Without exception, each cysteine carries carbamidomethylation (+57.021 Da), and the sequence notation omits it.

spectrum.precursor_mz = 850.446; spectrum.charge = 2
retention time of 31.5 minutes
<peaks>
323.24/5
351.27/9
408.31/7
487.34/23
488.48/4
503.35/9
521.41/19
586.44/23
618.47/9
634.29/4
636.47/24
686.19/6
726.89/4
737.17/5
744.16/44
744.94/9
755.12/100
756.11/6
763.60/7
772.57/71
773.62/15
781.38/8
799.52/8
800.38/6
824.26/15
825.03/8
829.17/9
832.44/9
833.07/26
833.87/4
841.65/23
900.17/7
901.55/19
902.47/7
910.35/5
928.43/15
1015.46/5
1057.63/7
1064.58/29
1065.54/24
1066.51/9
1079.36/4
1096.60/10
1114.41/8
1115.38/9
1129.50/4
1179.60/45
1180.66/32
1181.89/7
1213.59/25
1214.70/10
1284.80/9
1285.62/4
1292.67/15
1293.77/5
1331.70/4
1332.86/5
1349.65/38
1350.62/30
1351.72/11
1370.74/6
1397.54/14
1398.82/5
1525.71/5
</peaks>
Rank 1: GVGHGIDYESVVALQR
Probability: 99%
Other possibilities: nothing close
Chemical formula: C74H118N22O24
Monoisotopic mass: 1698.8689 Da
Bond coverage: 10 of 15
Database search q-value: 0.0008
Protein match: Isopentenyl-diphosphate delta-isomerase, putative (Tb09.211.0700, Q38E87)
Neutral mass: 1698.877 Da
Ions assigned:
<peaks>
323.24/5 <a4>
351.27/9 <b4>
408.31/7 <b5>
487.34/23 <y4>
488.48/4 <y4 iso1>
503.35/9 <b6-18>
521.41/19 <b6>
586.44/23 <y5>
618.47/9 <unassigned>
634.29/4 <unassigned>
636.47/24 <b7>
686.19/6 <unassigned>
726.89/4 <unassigned>
737.17/5 <unassigned>
744.16/44 <y13^2+>
744.94/9 <unassigned>
755.12/100 <unassigned>
756.11/6 <unassigned>
763.60/7 <unassigned>
772.57/71 <y7 or y14^2+>
773.62/15 <unassigned>
781.38/8 <b8-18>
799.52/8 <b8>
800.38/6 <unassigned>
824.26/15 <unassigned>
825.03/8 <unassigned>
829.17/9 <unassigned>
832.44/9 <unassigned>
833.07/26 <unassigned>
833.87/4 <unassigned>
841.65/23 <precursor-18^2+>
900.17/7 <unassigned>
901.55/19 <y8>
902.47/7 <y8 iso1>
910.35/5 <b9-18>
928.43/15 <b9>
1015.46/5 <b10>
1057.63/7 <unassigned>
1064.58/29 <y9>
1065.54/24 <y9 iso1>
1066.51/9 <unassigned>
1079.36/4 <unassigned>
1096.60/10 <b11-18>
1114.41/8 <b11>
1115.38/9 <unassigned>
1129.50/4 <unassigned>
1179.60/45 <y10>
1180.66/32 <y10 iso1>
1181.89/7 <unassigned>
1213.59/25 <b12>
1214.70/10 <b12 iso1>
1284.80/9 <unassigned>
1285.62/4 <unassigned>
1292.67/15 <y11>
1293.77/5 <y11 iso1>
1331.70/4 <y12-18>
1332.86/5 <unassigned>
1349.65/38 <y12>
1350.62/30 <y12 iso1>
1351.72/11 <unassigned>
1370.74/6 <unassigned>
1397.54/14 <unassigned>
1398.82/5 <unassigned>
1525.71/5 <unassigned>
</peaks>

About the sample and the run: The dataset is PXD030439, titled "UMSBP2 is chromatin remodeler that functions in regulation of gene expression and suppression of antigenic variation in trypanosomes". Source organism: Trypanosoma brucei. The study examines whether the Trypanosoma brucei zinc-finger protein UMSBP2 acts as a chromatin remodeler. Proteins binding UMSBP2 were captured from cell lysate on an affinity column carrying UMSBP2, eluted with high salt, separated by SDS-PAGE, and gel bands were identified by LC-MS/MS. Cleaved with trypsin. Fragmentation: CID; instrument: LTQ Orbitrap. Fragment tolerance: 0.5 m/z.